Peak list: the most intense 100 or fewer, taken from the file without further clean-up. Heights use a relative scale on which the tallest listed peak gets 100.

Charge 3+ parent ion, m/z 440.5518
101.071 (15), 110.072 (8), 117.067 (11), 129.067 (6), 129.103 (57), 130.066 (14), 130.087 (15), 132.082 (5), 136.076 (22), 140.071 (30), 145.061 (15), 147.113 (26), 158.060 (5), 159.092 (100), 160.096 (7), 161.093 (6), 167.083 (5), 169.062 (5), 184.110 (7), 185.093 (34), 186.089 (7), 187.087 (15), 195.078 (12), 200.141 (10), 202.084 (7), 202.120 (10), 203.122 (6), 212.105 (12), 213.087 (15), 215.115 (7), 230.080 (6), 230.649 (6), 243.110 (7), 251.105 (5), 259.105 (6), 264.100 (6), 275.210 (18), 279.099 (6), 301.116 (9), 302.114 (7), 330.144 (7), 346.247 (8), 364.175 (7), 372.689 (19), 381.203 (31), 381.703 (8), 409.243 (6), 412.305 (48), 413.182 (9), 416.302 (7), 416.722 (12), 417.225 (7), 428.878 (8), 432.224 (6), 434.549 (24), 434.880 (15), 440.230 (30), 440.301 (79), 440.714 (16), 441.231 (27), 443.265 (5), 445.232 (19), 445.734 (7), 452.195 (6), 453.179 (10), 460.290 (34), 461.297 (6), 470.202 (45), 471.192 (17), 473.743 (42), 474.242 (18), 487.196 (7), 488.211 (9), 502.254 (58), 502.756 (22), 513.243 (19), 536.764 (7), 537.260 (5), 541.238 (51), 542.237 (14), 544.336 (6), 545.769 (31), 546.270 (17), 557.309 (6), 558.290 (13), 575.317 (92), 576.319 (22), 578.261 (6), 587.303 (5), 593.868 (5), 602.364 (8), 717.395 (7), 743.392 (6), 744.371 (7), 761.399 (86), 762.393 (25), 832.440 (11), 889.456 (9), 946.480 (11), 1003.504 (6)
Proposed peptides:
* QTSGGGAWDNAKK - 0.99
Theoretical neutral mass: 1318.6266 Da
Precursor error: +5.3 ppm
Backbone bonds with an ion: 11 of 12
Protein match: K(+)-insensitive pyrophosphate-energized proton pump (hppA, A0A1M6C5N9)
Observed mass: 1318.634 Da
Peptide ends: one end was not made by the enzyme
Stretches of unproven order: Q1-T2
Assignments: 159.092 -> W immonium | 575.317 -> y5 | 761.399 -> y6 | 502.254 -> y10^2+ | 129.103 -> y1-H2O | 541.238 -> b7-H2O | 470.202 -> b6-H2O | 473.743 -> y9^2+ | 460.290 -> y4 | 545.769 -> y11^2+ | 381.203 -> y6^2+ | 147.113 -> y1 | 434.549 -> precursor-H2O^3+ | 502.756 -> y10^2+ M+1 | 576.319 -> y5 M+1 | 372.689 -> y6-NH3^2+ | 445.232 -> y8^2+ | 275.210 -> y2 | 474.242 -> y9^2+ M+1 | 546.270 -> y11^2+ M+1 | 434.880 -> precursor-H2O^3+ M+1 | 130.087 -> y1-NH3 | 101.071 -> a1 | 213.087 -> b2-NH3 | 145.061 -> int SG | 542.237 -> b7-H2O M+1 | 558.290 -> y5-NH3 | 212.105 -> b2-H2O | 416.722 -> y7^2+ | 117.067 -> int SG-CO | 946.480 -> y9 | 832.440 -> y7 | 200.141 -> int AK | 202.120 -> a2 | 889.456 -> y8 | 488.211 -> b6 | 301.116 -> int DNA | 413.182 -> b5-H2O | 381.703 -> y6^2+ M+1 | 346.247 -> y3 | 243.110 -> int GGGA | 536.764 -> y11-H2O^2+ | 302.114 -> int WD | 417.225 -> y7^2+ M+1 | 202.084 -> int SGG | 160.096 -> W immonium M+1 | 445.734 -> y8^2+ M+1 | 744.371 -> y6-NH3 | 186.089 -> int NA | 487.196 -> int AWDN | 578.261 -> b12-H2O^2+ | 1003.504 -> y10 | 743.392 -> y6-H2O | 230.080 -> int DN | 259.105 -> int SGGG | 129.067 -> int GA | 557.309 -> y5-H2O | 461.297 -> y4 M+1 | 230.649 -> y4^2+ | 443.265 -> y4-NH3

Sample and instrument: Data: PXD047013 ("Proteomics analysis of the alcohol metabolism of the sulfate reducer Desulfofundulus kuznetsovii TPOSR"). The biological material was derived from Desulfofundulus sp. TPOSR. Conditions of this sample: strain: TPOSR (DSM 110707); genome: GCF_011393055.1; material: cells; treatment: methanol (20 mM) as electron donor; time: mid-exponential phase. Digestion: trypsin. Mass spectrometer Orbitrap Exploris 480, fragmentation HCD.